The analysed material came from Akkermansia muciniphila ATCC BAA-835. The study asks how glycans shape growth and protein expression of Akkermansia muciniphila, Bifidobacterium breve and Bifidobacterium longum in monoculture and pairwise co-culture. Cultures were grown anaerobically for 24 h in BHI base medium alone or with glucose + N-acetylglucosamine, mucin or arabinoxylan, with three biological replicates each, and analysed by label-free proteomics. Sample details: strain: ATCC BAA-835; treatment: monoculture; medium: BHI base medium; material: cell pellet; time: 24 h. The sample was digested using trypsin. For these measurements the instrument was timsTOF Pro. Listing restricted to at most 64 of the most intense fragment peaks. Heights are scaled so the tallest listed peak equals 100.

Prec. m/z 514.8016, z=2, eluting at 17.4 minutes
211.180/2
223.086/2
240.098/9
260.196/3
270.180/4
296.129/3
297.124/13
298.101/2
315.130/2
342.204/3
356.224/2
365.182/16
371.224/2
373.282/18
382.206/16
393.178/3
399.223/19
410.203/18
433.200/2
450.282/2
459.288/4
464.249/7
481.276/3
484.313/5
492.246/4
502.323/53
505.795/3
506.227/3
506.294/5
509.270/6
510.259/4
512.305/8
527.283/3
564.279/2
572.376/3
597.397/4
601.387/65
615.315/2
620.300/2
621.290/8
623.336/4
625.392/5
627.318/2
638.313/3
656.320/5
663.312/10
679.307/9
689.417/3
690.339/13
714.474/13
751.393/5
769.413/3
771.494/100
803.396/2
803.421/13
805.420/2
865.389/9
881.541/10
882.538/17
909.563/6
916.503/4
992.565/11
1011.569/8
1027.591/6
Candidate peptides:
- EQGLVEIIK | 99%
Elemental formula: C46H81N11O15
Mass error: -2.6 ppm
Cleavages seen: 7 of 8
Protein: Type I restriction enzyme endonuclease subunit (Amuc_1913, B2UNL0)
Position in protein: 617-625
Protein's organism: Akkermansia muciniphila
Observed mass: 1027.589 Da
Order not shown by the fragments: I8-K9
Marked peaks: b2-H2O (240.10), y2 (260.20), GLV internal (270.18), b3-H2O (297.12), b3-NH3 (298.10), b3 (315.13), LVE internal (342.20), y3 (373.28), GLVE internal (399.22), b4-H2O (410.20), y8++ (450.28), y4-H2O (484.31), y4 (502.32), parent-H2O++ (505.80), parent-NH3++ (506.29), b5-H2O (509.27), b5-NH3 (510.26), b5 (527.28), y5 (601.39), b6-H2O (638.31), b6 (656.32), y6 (714.47), b7-H2O (751.39), b7 (769.41), y7 (771.49), y8-H2O (881.54), y8-NH3 (882.54)